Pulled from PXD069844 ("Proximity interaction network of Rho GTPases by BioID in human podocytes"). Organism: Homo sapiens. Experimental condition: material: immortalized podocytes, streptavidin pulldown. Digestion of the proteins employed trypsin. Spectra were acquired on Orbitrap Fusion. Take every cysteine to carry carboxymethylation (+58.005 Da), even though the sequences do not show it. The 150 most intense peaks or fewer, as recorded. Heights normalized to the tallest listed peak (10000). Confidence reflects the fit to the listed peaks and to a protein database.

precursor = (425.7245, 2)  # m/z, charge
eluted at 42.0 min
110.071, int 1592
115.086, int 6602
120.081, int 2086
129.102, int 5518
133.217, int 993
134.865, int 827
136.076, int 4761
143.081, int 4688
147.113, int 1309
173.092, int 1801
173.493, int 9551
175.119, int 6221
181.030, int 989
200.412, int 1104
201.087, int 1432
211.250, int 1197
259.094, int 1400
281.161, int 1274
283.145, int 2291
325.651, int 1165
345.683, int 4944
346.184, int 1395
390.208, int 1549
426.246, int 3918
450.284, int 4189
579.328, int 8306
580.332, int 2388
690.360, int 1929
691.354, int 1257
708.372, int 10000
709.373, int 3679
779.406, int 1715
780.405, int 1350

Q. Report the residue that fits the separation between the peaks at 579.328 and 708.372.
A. The gap is 129.044, which matches glutamate (E), residue mass 129.043.

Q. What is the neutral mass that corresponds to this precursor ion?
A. 849.434 Da = 2 × (m/z − 1.00728).

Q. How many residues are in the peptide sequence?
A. 7 residues long.

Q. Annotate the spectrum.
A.
m/z 115.086: a2
m/z 120.081: immonium F
m/z 143.081: b2
m/z 173.092: internal AE-CO
m/z 175.119: y1
m/z 201.087: internal AE
m/z 259.094: internal EE
m/z 281.161: y4-H2O++
m/z 345.683: y5-H2O++
m/z 346.184: y5-H2O++ 13C
m/z 390.208: y6++
m/z 450.284: y3
m/z 579.328: y4
m/z 580.332: y4 13C
m/z 690.360: y5-H2O
m/z 708.372: y5
m/z 709.373: y5 13C
m/z 779.406: y6
m/z 780.405: y6 13C

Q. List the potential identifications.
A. AAEEKFR [confident, 99%]

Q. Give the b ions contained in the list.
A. b2.

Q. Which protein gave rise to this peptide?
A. Sterile alpha motif domain-containing protein 9 (SAMD9, Q5K651), residues 375 to 381.